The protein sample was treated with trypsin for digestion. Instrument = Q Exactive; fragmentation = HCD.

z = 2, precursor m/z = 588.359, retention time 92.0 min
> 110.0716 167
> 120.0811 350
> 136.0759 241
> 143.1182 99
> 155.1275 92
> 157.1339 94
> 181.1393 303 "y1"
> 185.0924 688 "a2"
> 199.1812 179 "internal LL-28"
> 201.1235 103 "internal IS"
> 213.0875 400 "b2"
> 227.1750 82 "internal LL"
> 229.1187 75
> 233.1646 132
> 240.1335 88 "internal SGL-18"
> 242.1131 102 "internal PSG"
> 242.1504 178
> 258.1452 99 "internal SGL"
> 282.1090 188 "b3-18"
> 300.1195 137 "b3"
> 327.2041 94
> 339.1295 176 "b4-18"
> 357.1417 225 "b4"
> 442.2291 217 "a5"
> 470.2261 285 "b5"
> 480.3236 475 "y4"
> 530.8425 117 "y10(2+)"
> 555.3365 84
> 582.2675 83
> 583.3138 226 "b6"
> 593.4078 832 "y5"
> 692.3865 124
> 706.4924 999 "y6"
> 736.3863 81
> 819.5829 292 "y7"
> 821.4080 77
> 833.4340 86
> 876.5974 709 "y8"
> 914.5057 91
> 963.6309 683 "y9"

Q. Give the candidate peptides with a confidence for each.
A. DPSGLLISVIR[+6.0201] (prob. 0.99)